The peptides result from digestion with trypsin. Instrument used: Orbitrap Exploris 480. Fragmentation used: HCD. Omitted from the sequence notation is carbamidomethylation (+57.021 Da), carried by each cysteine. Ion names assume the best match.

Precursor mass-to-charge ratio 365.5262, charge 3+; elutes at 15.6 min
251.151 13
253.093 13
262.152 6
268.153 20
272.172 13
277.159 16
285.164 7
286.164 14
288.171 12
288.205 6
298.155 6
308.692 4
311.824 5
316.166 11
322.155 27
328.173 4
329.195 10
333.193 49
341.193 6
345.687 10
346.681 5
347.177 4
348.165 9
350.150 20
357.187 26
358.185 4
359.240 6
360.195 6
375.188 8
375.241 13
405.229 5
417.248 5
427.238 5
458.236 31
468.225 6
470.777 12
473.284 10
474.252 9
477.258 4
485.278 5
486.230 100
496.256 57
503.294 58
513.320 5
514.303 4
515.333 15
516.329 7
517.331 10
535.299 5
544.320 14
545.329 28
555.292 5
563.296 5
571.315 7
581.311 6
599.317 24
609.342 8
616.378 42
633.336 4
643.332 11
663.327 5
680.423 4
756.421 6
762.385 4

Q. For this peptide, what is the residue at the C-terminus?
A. K, that is, lysine.

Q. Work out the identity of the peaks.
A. 333.193: y2+ +WK, 496.256: y3+ +Y, 609.342: y4+ +L, 357.187: b3+ +ARE, 486.230: b4+ +E, 599.317: b5+ +L, 762.385: b6+ +Y, 316.166: y2-NH3+, 468.225: b4-H2O+, 581.311: b5-H2O+, 329.195: a3+, 458.236: a4+

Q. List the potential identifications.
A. AREELYWK
Assignment confidence: high

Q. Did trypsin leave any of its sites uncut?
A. 1 missed, following R2.

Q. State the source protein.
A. Acetyl-coenzyme A synthetase (acsA, A0AAE6FYK7), residues 62 to 69 (not unique: other genes encoding it, 1).